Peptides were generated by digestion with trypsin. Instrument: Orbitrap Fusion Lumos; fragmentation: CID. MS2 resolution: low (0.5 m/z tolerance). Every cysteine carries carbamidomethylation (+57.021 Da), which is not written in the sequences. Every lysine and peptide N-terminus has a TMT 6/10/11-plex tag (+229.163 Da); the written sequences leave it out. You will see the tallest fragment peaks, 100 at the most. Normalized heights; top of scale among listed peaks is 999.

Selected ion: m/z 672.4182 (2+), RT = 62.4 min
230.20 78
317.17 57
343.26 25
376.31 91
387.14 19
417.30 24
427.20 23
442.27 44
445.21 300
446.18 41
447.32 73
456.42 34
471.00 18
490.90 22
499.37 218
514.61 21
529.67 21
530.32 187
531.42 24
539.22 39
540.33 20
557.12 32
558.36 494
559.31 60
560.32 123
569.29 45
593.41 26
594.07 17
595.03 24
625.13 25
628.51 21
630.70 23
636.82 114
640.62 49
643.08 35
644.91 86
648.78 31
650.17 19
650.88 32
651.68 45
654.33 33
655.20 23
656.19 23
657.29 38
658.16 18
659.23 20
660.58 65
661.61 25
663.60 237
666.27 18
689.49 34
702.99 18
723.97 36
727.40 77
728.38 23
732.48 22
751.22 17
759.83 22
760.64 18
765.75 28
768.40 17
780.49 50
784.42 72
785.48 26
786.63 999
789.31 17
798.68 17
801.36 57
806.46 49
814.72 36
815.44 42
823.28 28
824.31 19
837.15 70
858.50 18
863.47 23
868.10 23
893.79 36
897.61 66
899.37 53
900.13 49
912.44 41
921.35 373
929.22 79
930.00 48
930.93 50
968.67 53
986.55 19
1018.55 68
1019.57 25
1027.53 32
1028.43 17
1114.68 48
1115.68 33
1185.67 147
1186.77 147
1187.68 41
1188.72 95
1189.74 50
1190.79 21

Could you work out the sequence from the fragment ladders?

Neutral mass 1342.822 Da (precursor m/z 672.4182, 2+).

Beginning at water plus a proton (19.018), read the y ions from the C-terminus:
y1 376.31: +357.29 = K(+229.16)
y2 447.32: +71.01 = A
y3 560.32: +113.00 = L/I
y4 689.49: +129.17 = E
y5 786.63: +97.14 = P
Delta mass, final y ion to intact peptide (MH+): 557.20 = a gap that this step does not resolve

b series, N-terminal end first, starting from the mass of a proton (1.007):
b1 317.17: +316.16 = S with the terminal +229.16
b2 445.21: +128.04 = Q
b3 558.36: +113.15 = L/I
b5 784.42: +226.06 = a mass that would fit E + P, or L/I + L/I
b6 897.61: +113.19 = L/I
b7 968.67: +71.06 = A
MH+ minus water minus the last b ion: 357.15 = K(+229.16)

With a calculated mass of 1342.823 Da, SQIPELAK is the matched peptide. The steps do not tell L from I, so the letters chosen there are not shown by the ladders.

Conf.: 0.99
Peak labels:
  317.17 b1
  376.31 y1
  417.30 a2
  427.20 b2-H2O
  445.21 b2
  446.18 b2 iso1
  447.32 y2
  530.32 a3
  558.36 b3
  559.31 b3 iso1
  560.32 y3
  663.60 precursor-H2O 2+
  689.49 y4
  784.42 b5
  785.48 b5 iso1
  786.63 y5
  897.61 b6
  968.67 b7